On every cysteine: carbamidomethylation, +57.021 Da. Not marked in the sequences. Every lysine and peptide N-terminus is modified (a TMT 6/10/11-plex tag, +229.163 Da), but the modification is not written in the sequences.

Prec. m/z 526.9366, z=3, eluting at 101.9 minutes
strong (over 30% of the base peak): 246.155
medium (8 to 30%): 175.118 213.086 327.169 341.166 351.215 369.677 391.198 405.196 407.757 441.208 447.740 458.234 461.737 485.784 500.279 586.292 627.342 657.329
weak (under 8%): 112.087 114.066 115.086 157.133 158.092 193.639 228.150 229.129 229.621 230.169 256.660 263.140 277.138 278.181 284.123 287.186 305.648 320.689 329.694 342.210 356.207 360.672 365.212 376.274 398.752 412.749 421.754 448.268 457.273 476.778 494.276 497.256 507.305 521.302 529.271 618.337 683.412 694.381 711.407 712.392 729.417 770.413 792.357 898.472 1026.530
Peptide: RS[Phospho]GAGALAGAPDAR
Confidence: confident, 99%
Not ruled out: none
Calculated mass: 1577.7878 Da
Explained intensity: 70%
Bonds covered: 12 of 13
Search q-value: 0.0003
From protein: Nephrocystin 3-like N-terminal domain-containing protein (CHLRE_03g159350v5, A0A2K3DW96)
Species: Chlamydomonas reinhardtii
Order not shown by the fragments: P11-D12
Assigned peaks:
246.155 → y2
369.677 → b5(2+)
405.196 → b6(2+)
657.329 → y7
586.292 → y6
175.118 → y1
213.086 → int PD
441.208 → y4-NH3
458.234 → y4
341.166 → b4(2+)
461.737 → b7(2+)
229.129 → y2-NH3
230.169 → cleaved tag
256.660 → b3-H3PO4(2+)
476.778 → b9-H3PO4(2+)
277.138 → b2(2+)
158.092 → y1-NH3
770.413 → y8
228.150 → b2-H3PO4(2+)
284.123 → int APD
229.621 → y4(2+)
711.407 → b6-H3PO4
193.639 → b1(2+)
356.207 → b6-H3PO4(2+)
497.256 → b8(2+)
320.689 → b5-H3PO4(2+)
898.472 → y10
412.749 → b7-H3PO4(2+)
112.087 → imm. R-NH3
305.648 → b3(2+)
360.672 → b5-H2O(2+)
618.337 → b12-H3PO4(2+)
494.276 → p-H3PO4(3+)
529.271 → y5
1026.530 → y12
792.357 → b6-NH3
448.268 → b8-H3PO4(2+)

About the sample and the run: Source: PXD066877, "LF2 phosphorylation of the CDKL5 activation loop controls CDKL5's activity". The origin of the sample is Chlamydomonas reinhardtii. Conditions of this sample: method: TMT 6-plex, Q Exactive Plus. Proteolysis was carried out with trypsin. Fragmentation mode: HCD.